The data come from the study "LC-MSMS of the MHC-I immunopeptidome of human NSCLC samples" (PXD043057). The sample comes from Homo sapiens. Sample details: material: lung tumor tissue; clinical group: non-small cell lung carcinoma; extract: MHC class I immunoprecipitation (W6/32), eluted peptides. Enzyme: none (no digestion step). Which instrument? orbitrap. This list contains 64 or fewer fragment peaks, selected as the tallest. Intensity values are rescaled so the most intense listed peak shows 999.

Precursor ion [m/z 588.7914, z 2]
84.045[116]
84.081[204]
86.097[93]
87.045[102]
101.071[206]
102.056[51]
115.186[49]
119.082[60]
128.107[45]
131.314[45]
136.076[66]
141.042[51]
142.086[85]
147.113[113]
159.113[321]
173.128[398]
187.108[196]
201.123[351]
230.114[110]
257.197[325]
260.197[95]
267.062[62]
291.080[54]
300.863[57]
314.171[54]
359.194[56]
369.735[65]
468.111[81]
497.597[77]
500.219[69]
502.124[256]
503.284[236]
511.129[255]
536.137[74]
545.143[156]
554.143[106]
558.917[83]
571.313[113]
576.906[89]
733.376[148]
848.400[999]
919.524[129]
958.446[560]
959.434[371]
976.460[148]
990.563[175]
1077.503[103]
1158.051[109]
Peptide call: VTQDTENELK (0.99)
Modified residues: none
Molecular formula: C48H81N13O21
Precursor error: +1.1 ppm
Bonds covered: 7 of 9
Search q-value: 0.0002
Observed mass: 1175.568 Da
Ion assignments: y1 147.11, y2 260.20, y4 503.28, y6 733.38, y7 848.40, y8 976.46, y9 1077.50, b2 201.12, y8-H2O 958.45, y8-NH3 959.43, a2 173.13, int TQ 230.11, imm. E-H2O 84.05, imm. K-NH3 84.08, imm. L/I 86.10, imm. Q 101.07, imm. E 102.06